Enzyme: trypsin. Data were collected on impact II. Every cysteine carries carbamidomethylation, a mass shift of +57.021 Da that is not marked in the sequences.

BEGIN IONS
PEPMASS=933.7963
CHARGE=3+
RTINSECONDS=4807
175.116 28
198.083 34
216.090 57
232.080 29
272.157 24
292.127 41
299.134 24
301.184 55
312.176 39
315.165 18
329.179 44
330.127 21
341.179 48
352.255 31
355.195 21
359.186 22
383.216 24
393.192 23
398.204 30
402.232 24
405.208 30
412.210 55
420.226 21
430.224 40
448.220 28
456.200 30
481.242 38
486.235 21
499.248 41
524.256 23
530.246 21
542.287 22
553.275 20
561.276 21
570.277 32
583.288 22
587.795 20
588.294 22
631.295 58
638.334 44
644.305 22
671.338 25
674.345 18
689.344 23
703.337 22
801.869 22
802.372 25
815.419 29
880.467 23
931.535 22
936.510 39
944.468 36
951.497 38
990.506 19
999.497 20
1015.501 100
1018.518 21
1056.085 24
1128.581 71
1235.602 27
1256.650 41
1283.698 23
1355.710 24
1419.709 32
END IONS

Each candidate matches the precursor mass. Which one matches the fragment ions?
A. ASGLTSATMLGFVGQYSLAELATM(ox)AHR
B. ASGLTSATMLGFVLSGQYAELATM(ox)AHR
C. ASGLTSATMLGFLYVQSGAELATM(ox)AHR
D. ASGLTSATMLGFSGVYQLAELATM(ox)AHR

D, ASGLTSATMLGFSGVYQLAELATM(ox)AHR. Looking at matched b and y ions, we get 14 for A, 13 for B, 14 for C and 16 for D.

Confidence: 0.99
Fragment assignments: y1+ 175.116 | int GLT 272.157 | int GFS 292.127 | a4+ 301.184 | y2+ 312.176 | b4+ 329.179 | y3+ 383.216 | a5+ 402.232 | b5+ 430.224 | int GVYQ 448.220 | b6-H2O+ 499.248 | y4+ 530.246 | b7-H2O+ 570.277 | b7+ 588.294 | y5+ 631.295 | y6-CH4SO+ 638.334 | b8-H2O+ 671.338 | b8+ 689.344 | b9-H2O+ 802.372 | y7+ 815.419 | y8+ 944.468 | y9-CH4SO+ 951.497 | b11+ 990.506 | y9+ 1015.501 | y10+ 1128.581 | y11+ 1256.650 | y12-CH4SO+ 1355.710 | y12+ 1419.709